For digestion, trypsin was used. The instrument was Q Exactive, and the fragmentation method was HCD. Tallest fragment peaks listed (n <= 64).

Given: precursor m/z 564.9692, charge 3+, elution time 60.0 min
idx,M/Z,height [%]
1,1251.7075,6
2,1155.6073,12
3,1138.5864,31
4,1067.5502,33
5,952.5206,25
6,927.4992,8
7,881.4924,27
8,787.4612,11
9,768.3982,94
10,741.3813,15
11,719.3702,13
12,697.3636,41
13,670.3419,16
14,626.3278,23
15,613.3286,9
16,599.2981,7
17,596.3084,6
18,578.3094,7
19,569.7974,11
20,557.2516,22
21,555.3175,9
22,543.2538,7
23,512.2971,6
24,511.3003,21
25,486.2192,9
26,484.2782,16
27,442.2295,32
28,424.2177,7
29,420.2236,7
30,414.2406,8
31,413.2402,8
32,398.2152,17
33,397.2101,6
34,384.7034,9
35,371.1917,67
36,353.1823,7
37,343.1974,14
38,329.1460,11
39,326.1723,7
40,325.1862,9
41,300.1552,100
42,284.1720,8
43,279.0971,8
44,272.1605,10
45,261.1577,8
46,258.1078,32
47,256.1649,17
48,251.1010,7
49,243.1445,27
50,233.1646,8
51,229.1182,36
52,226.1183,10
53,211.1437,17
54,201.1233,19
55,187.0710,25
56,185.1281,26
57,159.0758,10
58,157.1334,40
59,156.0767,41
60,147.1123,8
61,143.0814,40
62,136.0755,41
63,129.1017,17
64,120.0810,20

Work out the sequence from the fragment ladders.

Precursor at m/z 564.9692 and 3+, hence neutral mass 1691.886 Da.

y series, C-terminal end first, starting from the mass of water plus a proton (19.018):
y1 156.0767: +137.0589 = H
y2 284.1720: +128.0953 = K
y3 398.2152: +114.0432 = N
y4 511.3003: +113.0851 = L/I
y5 626.3278: +115.0275 = D
y6 697.3636: +71.0358 = A
y7 768.3982: +71.0346 = A
y8 881.4924: +113.0942 = L/I
y9 952.5206: +71.0282 = A
y10 1067.5502: +115.0296 = D
y11 1138.5864: +71.0362 = A
From the end of the y ladder to the whole peptide (MH+): 554.31 = a gap that this step does not resolve

b-ion ladder, read starting at the N-terminus, from a single proton (1.007):
b2 143.0814: +142.0741 = a gap consistent with A + A
b3 256.1649: +113.0835 = L/I
b4 371.1917: +115.0268 = D
b5 442.2295: +71.0378 = A
b6 555.3175: +113.0880 = L/I
b ion 741.3813: +186.0638 = maybe W, or A + D, or E + G; order not shown

Result: <gap 142.0741>LDALADALAADLNKH, incomplete where a mass is shown. Leu and Ile weigh the same, so both are written L.

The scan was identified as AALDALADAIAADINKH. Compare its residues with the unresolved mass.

The gap of 142.0741 is AA, calculated 142.074.
Peptide mass: 1691.884 Da (calculated).

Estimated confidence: 99%
Fragment annotation:
* 143.0814 = b2
* 156.0767 = y1
* 157.1334 = int AL-28
* 159.0758 = int DA-28
* 185.1281 = int AL
* 187.0710 = int DA
* 201.1233 = int LD-28
* 229.1182 = int LD
* 243.1445 = int NK
* 256.1649 = b3
* 258.1078 = int ADA
* 284.1720 = y2
* 300.1552 = int ALD
* 343.1974 = a4
* 353.1823 = b4-18
* 371.1917 = b4
* 384.7034 = y7(2+)
* 398.2152 = y3
* 413.2402 = int LDAL
* 424.2177 = b5-18
* 442.2295 = b5
* 511.3003 = y4
* 555.3175 = b6
* 569.7974 = y11(2+)
* 626.3278 = y5
* 697.3636 = y6
* 719.3702 = y14(2+)
* 741.3813 = b8
* 768.3982 = y7
* 881.4924 = y8
* 952.5206 = y9
* 1067.5502 = y10
* 1138.5864 = y11